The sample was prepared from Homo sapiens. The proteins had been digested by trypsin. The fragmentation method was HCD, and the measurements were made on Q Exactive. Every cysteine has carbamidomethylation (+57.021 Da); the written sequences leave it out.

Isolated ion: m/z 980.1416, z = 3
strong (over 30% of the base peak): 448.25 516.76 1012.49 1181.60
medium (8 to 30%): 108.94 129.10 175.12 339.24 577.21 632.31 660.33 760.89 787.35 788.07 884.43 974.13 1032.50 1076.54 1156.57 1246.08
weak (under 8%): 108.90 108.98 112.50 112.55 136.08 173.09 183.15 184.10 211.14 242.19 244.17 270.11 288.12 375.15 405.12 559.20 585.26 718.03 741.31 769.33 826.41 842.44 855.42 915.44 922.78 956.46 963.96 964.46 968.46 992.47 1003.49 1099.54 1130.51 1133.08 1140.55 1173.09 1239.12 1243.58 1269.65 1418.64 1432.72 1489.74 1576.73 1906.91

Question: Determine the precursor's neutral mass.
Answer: 2937.403 Da, found by subtracting 1.00728 from the m/z and multiplying the difference by 3.

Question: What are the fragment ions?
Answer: 175.12 is y(1) +R, 448.25 is y(4) +ATT, 660.33 is y(6) +PD, 1032.50 is y(9) +SRE, 516.76 is y(9)(2+), 760.89 is y(13)(2+), 963.96 is y(16)(2+) +YQD, 1076.54 is y(18)(2+) +KP, 1133.08 is y(19)(2+) +L, 1181.60 is y(20)(2+) +P, 1239.12 is y(21)(2+) +D, 884.43 is y(23)(3+) +SS, 922.78 is y(24)(3+) +D, 956.46 is y(25)(3+) +T, 173.09 is b(2) +AT, 288.12 is b(3) +D, 375.15 is b(4) +S, 577.21 is b(6) +SD, 787.35 is b(8) +PL, 915.44 is b(9) +K, 1012.49 is b(10) +P, 1418.64 is b(13) +YQD, 1906.91 is b(17), 1246.08 is b(22)(2+), 1130.51 is y(10)-NH3, 1243.58 is y(11)-NH3, 1003.49 is y(17)-H2O(2+), 1173.09 is y(20)-NH3(2+), 270.11 is b(3)-H2O, 559.20 is b(6)-H2O, 769.33 is b(8)-H2O, 974.13 is parent-H2O(3+), 183.15 is int PL-CO, 211.14 is int PL, 242.19 is int LK, 339.24 is int PLK, 405.12 is int DSSD, 136.08 is immonium Y, 964.46 is y(16)(2+)+i

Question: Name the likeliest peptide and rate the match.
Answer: ATDSSDPLKPYQDFIIDSREPDATTR (very strong)